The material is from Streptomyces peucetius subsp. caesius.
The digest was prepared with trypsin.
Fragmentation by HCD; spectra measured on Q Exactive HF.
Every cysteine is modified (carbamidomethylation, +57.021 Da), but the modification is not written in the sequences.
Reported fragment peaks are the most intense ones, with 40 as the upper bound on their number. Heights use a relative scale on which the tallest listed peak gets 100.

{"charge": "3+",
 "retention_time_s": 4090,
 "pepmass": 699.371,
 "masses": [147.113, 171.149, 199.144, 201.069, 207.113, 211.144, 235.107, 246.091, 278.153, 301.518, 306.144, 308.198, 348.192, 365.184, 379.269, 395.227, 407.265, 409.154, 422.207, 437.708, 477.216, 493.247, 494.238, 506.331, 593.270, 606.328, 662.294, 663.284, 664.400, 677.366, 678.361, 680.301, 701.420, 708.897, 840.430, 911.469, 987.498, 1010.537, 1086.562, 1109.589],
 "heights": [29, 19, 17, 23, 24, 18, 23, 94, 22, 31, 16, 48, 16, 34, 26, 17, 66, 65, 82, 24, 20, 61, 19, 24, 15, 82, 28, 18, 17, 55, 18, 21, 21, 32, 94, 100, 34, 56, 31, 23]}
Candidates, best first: {"MNYLASPPLVVAYALAGSMK": 0.99}
PTMs: none | Elemental formula: C96H154N22O26S2 | Theoretical neutral mass: 2095.0846 Da | Protein: Aconitate hydratase (acnA, A0ABY6IE04) | Neutral mass: 2095.091 Da
Peak labels: y1 at 147.11, y2 at 278.15, y3 at 365.18, y4 at 422.21, y5 at 493.25, y6 at 606.33, y7 at 677.37, y8 at 840.43, y9 at 911.47, y10 at 1010.54, y11 at 1109.59, y14²⁺ at 708.90, b2 at 246.09, b3 at 409.15, b5 at 593.27, b6 at 680.30, b9 at 987.50, b10 at 1086.56, b6-H2O at 662.29, b6-NH3 at 663.28, int VV-CO at 171.15, int VV at 199.14, int AY-CO at 207.11, int PL at 211.14, int AY at 235.11, int AYA at 306.14, int PPL at 308.20, int YLA at 348.19, int SPPL at 395.23, int PPLV at 407.27, int PPLVV at 506.33